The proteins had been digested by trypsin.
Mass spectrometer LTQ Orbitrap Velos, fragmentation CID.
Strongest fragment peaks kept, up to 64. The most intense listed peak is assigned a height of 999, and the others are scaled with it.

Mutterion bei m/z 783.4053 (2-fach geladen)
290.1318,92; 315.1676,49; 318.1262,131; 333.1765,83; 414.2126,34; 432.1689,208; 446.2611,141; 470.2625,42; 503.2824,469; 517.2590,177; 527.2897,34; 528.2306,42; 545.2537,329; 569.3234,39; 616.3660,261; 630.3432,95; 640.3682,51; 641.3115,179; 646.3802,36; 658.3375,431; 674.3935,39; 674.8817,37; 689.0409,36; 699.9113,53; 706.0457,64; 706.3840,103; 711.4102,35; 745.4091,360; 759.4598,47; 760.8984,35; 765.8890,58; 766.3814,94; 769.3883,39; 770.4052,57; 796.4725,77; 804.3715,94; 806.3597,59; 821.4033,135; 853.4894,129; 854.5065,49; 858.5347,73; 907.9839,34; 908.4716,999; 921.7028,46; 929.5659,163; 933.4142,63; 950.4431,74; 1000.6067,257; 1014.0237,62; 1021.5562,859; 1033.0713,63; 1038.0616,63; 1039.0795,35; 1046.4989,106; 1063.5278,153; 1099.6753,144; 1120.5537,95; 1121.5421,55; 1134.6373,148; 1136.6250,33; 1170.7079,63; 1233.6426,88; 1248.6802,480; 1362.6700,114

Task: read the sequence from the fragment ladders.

At charge 2+, a precursor m/z of 783.4053 gives a neutral mass of 1564.796 Da.

We read the y series from the C-terminus, starting from water plus a proton (19.018):
y? 333.1765: +314.1587 = a gap that fits K + W (order open)
y? 446.2611: +113.0846 = L/I
y? 503.2824: +57.0213 = G
y? 616.3660: +113.0836 = L/I
y? 745.4091: +129.0431 = E
y? 908.4716: +163.0625 = Y
y? 1021.5562: +113.0846 = L/I
y? 1134.6373: +113.0811 = L/I
y? 1248.6802: +114.0429 = N
Delta mass, final y ion to intact peptide (MH+): 317.12 = a gap that fits M + W (order open)

b ladder as read from the N-terminus, with a proton (1.007) as the base:
b2 318.1262: +317.1189 = a gap that fits M + W (order open)
b3 432.1689: +114.0427 = N
b4 545.2537: +113.0848 = L/I
b5 658.3375: +113.0838 = L/I
b6 821.4033: +163.0658 = Y
b7 950.4431: +129.0398 = E
b8 1063.5278: +113.0847 = L/I
b9 1120.5537: +57.0259 = G
b10 1233.6426: +113.0889 = L/I
b11 1362.6700: +129.0274 = E
From the last b ion to the whole peptide (MH+, less water): 185.12 = a gap that fits G + K (order open)

Putting the steps together: <gap 317.1189>NLLYELGLE<gap 185.12>. This is not a full sequence. Leu and Ile weigh the same, so both are written L.

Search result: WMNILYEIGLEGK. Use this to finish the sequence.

The gap of 317.1189 is WM, calculated 317.120.
The gap of 185.12 is GK, calculated 185.116.
Calculated mass 1564.796 Da; observed 1564.796 Da.

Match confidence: 99%
Assignments: 908.4716 y8+, 1021.5562 y9+, 1248.6802 y11+, 503.2824 y5+, 658.3375 b5+, 745.4091 y7+, 545.2537 b4+, 616.3660 y6+, 432.1689 b3+, 641.3115 b5-NH3+, 517.2590 a4+, 1063.5278 b8+, 1134.6373 y10+, 446.2611 y4+, 821.4033 b6+, 318.1262 b2+, 1362.6700 b11+, 1046.4989 b8-NH3+, 630.3432 a5+, 1120.5537 b9+, 804.3715 b6-NH3+, 290.1318 a2+, 1233.6426 b10+, 333.1765 y3+, 950.4431 b7+, 933.4142 b7-NH3+, 315.1676 y3-H2O+, 528.2306 b4-NH3+